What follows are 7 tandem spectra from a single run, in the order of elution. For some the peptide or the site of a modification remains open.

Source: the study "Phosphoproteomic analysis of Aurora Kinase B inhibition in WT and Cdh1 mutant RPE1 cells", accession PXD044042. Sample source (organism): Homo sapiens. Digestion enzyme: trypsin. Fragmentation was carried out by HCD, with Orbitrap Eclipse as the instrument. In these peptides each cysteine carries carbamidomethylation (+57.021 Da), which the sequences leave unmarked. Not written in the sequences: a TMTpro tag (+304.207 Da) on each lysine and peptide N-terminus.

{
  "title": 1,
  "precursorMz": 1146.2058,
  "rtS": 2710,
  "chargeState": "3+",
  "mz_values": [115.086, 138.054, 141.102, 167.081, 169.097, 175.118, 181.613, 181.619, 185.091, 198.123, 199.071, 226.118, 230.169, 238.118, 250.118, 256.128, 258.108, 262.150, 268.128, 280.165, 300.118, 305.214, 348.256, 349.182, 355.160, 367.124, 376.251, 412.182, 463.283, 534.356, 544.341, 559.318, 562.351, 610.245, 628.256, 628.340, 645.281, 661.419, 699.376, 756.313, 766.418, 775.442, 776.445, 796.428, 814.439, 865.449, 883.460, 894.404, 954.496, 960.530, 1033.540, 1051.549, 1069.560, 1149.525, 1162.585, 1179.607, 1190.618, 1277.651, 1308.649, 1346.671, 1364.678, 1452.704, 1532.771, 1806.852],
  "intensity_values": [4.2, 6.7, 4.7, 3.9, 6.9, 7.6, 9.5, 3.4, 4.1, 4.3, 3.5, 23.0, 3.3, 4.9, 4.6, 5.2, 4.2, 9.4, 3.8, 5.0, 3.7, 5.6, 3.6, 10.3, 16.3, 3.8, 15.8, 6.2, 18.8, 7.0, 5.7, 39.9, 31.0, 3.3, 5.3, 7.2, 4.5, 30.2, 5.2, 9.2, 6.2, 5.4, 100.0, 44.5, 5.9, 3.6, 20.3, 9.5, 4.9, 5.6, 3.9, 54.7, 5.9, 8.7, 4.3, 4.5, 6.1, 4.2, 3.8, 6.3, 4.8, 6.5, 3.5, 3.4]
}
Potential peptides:
- ASVVDPSTESSPAPQEGSEQPASPAS(ph)PLSSR (prob. 0.99)
Share of listed intensity explained: 86%
Bonds covered: 16 of 30
Order not shown by the fragments: P6-S7, T8-E9, P12-A13, P14-Q20, P21-S23, P24-S26, P27-L28
Marked peaks: 141.102 int(PA-CO); 167.081 int(PS-H2O); 169.097 int(PA); 175.118 y1; 185.091 int(PS); 198.123 int(PQ-CO); 226.118 int(PQ); 238.118 int(SPA-H2O); 256.128 int(SPA); 258.108 int(QE); 262.150 y2; 280.165 y5 2+; 300.118 int(DPS); 305.214 tag ion; 348.256 a1; 349.182 y3; 355.160 int(PQE); 376.251 b1; 412.182 int(PQEG); 463.283 b2; 534.356 a3; 544.341 b3-H2O; 559.318 y5; 562.351 b3; 628.256 int(PQEGSE); 628.340 y6-H3PO4; 661.419 b4; 699.376 y7-H3PO4; 776.445 b5; 796.428 y8-H3PO4; 883.460 y9-H3PO4; 894.404 y8; 954.496 y10-H3PO4; 960.530 b7; 1051.549 y11-H3PO4; 1149.525 y11; 1179.607 y12-H3PO4; 1190.618 b9; 1277.651 b10; 1308.649 y13-H3PO4; 1346.671 b11-H2O; 1364.678 b11; 1452.704 y15-H3PO4; 1532.771 b13; 1806.852 y18-H3PO4

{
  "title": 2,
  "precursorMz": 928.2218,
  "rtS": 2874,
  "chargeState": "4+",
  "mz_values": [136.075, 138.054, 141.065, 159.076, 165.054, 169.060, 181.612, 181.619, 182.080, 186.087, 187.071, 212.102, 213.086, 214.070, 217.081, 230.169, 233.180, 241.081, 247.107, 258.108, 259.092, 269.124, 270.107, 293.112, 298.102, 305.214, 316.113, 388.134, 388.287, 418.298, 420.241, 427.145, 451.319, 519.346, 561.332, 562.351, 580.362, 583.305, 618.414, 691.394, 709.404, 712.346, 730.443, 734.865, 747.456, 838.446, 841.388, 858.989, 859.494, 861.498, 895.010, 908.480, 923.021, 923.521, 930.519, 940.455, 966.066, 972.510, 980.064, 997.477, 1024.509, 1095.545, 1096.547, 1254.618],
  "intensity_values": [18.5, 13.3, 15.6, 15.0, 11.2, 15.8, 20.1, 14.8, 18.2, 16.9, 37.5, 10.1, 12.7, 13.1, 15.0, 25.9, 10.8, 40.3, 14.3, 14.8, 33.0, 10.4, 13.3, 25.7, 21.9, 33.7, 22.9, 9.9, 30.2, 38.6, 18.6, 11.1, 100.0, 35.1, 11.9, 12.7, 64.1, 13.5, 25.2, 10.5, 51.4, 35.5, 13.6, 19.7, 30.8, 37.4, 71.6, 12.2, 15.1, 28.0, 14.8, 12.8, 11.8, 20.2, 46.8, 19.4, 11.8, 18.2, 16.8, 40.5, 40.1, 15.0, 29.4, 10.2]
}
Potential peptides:
- LTVENS(ph)PKQEAGISEGQGTAGEEEEK (prob. 0.99)
Share of listed intensity explained: 47%
Bonds covered: 11 of 25
Order not shown by the fragments: S6-T19, G21-E22
Marked peaks: 258.108 int(EAG); 298.102 int(GEE-H2O); 305.214 tag ion; 316.113 int(GEE); 388.134 int(EEE); 418.298 b1; 451.319 y1; 519.346 b2; 562.351 y2-H2O; 580.362 y2; 618.414 b3; 691.394 y3-H2O; 709.404 y3; 730.443 b8-H3PO4 2+; 747.456 b4; 838.446 y4; 858.989 b10-H3PO4 2+; 859.494 b10-H3PO4 2+ 13C; 861.498 b5; 923.021 b12-H3PO4 2+; 923.521 b12-H3PO4 2+ 13C; 930.519 b6-H3PO4; 1024.509 y6; 1095.545 y7

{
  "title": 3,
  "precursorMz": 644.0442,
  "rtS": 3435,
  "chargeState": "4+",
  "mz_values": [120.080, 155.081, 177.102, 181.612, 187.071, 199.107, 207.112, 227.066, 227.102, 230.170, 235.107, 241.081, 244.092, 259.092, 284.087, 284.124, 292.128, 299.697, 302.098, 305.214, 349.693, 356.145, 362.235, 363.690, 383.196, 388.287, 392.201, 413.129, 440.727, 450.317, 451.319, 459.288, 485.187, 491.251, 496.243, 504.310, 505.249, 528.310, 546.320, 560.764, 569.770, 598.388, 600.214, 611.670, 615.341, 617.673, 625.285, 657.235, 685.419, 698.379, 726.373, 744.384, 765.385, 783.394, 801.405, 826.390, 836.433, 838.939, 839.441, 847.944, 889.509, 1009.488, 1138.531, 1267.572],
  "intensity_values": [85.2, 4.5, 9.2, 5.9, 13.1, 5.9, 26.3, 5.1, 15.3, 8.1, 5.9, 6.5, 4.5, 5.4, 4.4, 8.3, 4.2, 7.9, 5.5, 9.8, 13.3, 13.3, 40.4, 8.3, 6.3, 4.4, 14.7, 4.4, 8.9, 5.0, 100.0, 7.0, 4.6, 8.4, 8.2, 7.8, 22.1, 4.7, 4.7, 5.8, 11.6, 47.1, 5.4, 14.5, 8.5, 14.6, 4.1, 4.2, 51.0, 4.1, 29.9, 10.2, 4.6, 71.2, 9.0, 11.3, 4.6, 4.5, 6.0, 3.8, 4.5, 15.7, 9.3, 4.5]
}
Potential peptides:
- GPSS(ph)EGPEEEDGEGFSFK (prob. 0.90)
- GPS(ph)SEGPEEEDGEGFSFK (prob. 0.10)
These differ only in where the modification sits.
Share of listed intensity explained: 59%
Bonds covered: 7 of 17
Order not shown by the fragments: S4-E13, G14-F15
Marked peaks, taking the likeliest candidate: 120.080 immonium F; 155.081 int(GP); 187.071 int(EG); 199.107 int(PE-CO); 207.112 int(FS-CO); 227.102 int(PE); 235.107 int(FS); 241.081 int(EE-H2O); 244.092 int(GEG); 259.092 int(EE); 284.087 int(EDG-H2O); 284.124 int(EGP); 292.128 int(GFS); 299.697 y2 2+; 302.098 int(EDG); 305.214 tag ion; 356.145 int(PEE); 362.235 b1; 451.319 y1; 459.288 b2; 485.187 int(PEEE); 528.310 b3-H2O; 546.320 b3; 598.388 y2; 600.214 int(PEEED); 615.341 b4-H3PO4; 657.235 int(PEEEDG); 685.419 y3; 744.384 b5-H3PO4; 801.405 b6-H3PO4; 889.509 y5

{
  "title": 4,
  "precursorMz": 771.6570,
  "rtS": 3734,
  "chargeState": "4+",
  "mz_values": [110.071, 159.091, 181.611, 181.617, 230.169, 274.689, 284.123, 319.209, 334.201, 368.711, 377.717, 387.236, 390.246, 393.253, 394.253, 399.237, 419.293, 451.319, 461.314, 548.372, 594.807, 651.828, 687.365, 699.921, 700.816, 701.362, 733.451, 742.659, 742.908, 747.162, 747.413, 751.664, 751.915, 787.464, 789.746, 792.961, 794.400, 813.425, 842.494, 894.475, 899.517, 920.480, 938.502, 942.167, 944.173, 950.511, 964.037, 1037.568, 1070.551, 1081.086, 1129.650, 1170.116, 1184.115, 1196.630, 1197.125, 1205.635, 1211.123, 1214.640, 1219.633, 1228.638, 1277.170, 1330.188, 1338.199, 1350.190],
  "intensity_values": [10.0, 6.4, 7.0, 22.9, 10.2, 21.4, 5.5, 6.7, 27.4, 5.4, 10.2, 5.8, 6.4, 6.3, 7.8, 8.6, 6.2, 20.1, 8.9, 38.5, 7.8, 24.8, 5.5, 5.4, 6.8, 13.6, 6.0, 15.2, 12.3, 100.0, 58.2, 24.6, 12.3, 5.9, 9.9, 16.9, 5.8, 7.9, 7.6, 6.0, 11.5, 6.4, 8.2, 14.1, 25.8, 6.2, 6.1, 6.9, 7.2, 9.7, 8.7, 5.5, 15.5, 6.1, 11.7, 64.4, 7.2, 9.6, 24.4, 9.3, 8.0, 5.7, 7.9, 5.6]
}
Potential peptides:
- RHS(ph)SASFENVWLRPGELGGAPK (prob. 0.95)
- RHSS(ph)ASFENVWLRPGELGGAPK (prob. 0.05)
These differ only in where the modification sits.
Share of listed intensity explained: 56%
Bonds covered: 12 of 21
Order not shown by the fragments: H2-A5, L12-R13, P14-L17, G18-A20
Marked peaks, taking the likeliest candidate: 110.071 immonium H; 159.091 immonium W; 274.689 y2 2+; 284.123 int(PGE); 334.201 b3-H3PO4 2+; 377.717 b4-H3PO4 2+; 399.237 int(VWL); 451.319 y1; 461.314 b1; 548.372 y2; 594.807 b8-H3PO4 2+; 651.828 b9-H3PO4 2+; 699.921 y11 2+; 700.816 b9 2+; 701.362 b10-H3PO4 2+; 733.451 y5; 747.162 prec-H3PO4 4+; 747.413 prec-H3PO4 4+ 13C; 792.961 y12 2+; 794.400 b11-H3PO4 2+; 842.494 y13 2+; 899.517 y14 2+; 964.037 y15 2+; 1037.568 y16 2+; 1070.551 b16-H3PO4 2+; 1081.086 y17 2+; 1129.650 y9; 1184.115 b19-H3PO4 2+; 1219.633 b20-H3PO4 2+

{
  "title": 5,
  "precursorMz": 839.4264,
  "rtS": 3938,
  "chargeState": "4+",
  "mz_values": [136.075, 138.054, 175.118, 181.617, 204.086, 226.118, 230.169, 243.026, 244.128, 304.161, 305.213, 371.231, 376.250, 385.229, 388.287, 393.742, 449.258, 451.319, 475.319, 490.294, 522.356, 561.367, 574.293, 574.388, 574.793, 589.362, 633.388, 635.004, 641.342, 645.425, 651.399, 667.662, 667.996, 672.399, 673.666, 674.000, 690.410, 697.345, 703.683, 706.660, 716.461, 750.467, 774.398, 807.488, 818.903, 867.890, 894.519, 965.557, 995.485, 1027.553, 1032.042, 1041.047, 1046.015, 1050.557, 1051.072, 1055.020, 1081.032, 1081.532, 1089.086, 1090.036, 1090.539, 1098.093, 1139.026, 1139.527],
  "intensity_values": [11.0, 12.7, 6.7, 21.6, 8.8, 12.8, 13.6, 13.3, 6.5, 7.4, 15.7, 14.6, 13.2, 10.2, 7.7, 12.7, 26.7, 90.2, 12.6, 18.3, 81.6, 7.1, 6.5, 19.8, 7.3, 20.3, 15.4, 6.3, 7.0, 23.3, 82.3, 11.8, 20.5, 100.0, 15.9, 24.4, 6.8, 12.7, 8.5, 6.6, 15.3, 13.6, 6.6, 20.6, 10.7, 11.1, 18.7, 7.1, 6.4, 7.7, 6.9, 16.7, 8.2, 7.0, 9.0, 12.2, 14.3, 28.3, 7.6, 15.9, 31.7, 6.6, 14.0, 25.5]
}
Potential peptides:
- ANVT(ph)PQSS(ph)SELRPTTTAALASGVEAK (prob. 0.35)
- ANVT(ph)PQSSS(ph)ELRPTTTAALASGVEAK (prob. 0.35)
- ANVT(ph)PQS(ph)SSELRPTTTAALASGVEAK (prob. 0.25)
These differ only in where the modification sits.
Marked peaks, taking the likeliest candidate: 226.118 int(PQ); 244.128 int(TAA); 305.213 tag ion; 376.250 b1; 451.319 y1; 490.294 b2; 522.356 y2; 561.367 a3; 589.362 b3; 633.388 y3-H2O; 651.399 y3; 672.399 b4-H3PO4; 750.467 y4; 807.488 y5; 818.903 b12-H3PO4 2+; 867.890 b12 2+; 894.519 y6; 965.557 y7; 995.485 b6; 1090.036 b18-H3PO4 2+; 1090.539 b18-H3PO4 2+ 13C; 1139.026 b18 2+; 1139.527 b18 2+ 13C

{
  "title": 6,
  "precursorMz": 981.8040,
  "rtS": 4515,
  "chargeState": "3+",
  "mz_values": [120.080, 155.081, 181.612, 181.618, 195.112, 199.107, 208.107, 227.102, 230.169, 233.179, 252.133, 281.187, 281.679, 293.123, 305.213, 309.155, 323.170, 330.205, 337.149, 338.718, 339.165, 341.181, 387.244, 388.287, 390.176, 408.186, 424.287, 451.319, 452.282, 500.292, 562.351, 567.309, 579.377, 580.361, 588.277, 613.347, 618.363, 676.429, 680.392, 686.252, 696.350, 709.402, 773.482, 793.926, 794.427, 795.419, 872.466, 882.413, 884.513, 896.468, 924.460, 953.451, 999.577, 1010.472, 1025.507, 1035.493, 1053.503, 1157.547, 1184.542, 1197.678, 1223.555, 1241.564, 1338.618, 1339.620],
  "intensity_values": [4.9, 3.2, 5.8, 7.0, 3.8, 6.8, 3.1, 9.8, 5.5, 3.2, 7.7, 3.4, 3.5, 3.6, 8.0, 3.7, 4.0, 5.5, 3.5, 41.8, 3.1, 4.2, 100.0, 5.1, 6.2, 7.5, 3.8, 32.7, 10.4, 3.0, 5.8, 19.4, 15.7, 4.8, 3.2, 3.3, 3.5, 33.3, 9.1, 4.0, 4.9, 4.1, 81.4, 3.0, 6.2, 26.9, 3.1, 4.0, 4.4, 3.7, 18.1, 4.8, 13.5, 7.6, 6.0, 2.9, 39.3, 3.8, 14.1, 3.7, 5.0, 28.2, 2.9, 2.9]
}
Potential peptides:
- FDLDEEMGPPGSS(ph)PTPEPPQK (prob. 0.75)
- FDLDEEMGPPGS(ph)SPTPEPPQK (prob. 0.20)
These differ only in where the modification sits.
Marked peaks, taking the likeliest candidate: 120.080 immonium F; 155.081 int(GP); 195.112 int(PP); 199.107 int(PT); 227.102 int(PE); 252.133 int(GPP); 281.679 y2-NH3 2+; 305.213 tag ion; 309.155 int(GPPG); 323.170 int(PPQ); 330.205 y3-NH3 2+; 338.718 y3 2+; 339.165 int(PPGS); 387.244 y4 2+; 424.287 a1; 451.319 y1; 452.282 b1; 500.292 y6 2+; 562.351 y2-NH3; 567.309 b2; 579.377 y2; 676.429 y3; 680.392 b3; 773.482 y4; 795.419 b4; 884.513 y5-H2O; 896.468 a5; 924.460 b5; 999.577 y6; 1010.472 y16 2+; 1025.507 a6; 1035.493 b6-H2O; 1053.503 b6; 1184.542 b7; 1197.678 y8; 1223.555 b8-H2O; 1241.564 b8; 1338.618 b9; 1339.620 b9 13C

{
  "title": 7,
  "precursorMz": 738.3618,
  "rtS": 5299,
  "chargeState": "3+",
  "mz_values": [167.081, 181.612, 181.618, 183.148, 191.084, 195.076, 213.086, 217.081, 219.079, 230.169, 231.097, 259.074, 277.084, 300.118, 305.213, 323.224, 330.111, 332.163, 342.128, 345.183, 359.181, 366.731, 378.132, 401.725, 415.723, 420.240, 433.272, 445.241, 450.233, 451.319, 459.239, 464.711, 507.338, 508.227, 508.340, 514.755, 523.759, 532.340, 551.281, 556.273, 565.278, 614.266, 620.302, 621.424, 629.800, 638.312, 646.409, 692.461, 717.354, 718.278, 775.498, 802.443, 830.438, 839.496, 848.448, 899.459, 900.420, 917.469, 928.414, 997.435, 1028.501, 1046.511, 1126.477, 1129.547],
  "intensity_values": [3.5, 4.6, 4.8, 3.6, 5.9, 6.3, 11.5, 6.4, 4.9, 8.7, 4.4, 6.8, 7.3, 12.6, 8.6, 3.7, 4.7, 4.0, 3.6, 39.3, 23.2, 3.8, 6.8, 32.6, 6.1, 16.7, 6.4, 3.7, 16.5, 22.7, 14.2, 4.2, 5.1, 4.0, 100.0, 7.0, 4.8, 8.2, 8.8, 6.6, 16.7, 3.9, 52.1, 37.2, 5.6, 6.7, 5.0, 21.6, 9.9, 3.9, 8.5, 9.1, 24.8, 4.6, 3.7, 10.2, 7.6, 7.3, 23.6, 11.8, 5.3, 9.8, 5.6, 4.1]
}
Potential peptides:
- DMS(ph)PLSETEM(ox)ALGK (prob. 0.99)
Share of listed intensity explained: 59%
Bonds covered: 9 of 13
Order not shown by the fragments: P4-L5, S6-E9
Marked peaks: 191.084 int(M(ox)A-CO); 213.086 int(ET-H2O); 217.081 int(SE); 219.079 int(M(ox)A); 231.097 int(ET); 259.074 int(EM(ox)-H2O); 277.084 int(EM(ox)); 305.213 tag ion; 332.163 int(M(ox)AL); 378.132 int(TEM(ox)); 420.240 b1; 451.319 y1; 508.340 y2; 551.281 b2; 620.302 b3-H3PO4; 621.424 y3; 692.461 y4; 717.354 b4-H3PO4; 718.278 b3; 775.498 y5-CH4SO; 830.438 b5-H3PO4; 839.496 y5; 900.420 a5; 917.469 b6-H3PO4; 928.414 b5; 997.435 b6-H2O; 1046.511 b7-H3PO4; 1126.477 b7-H2O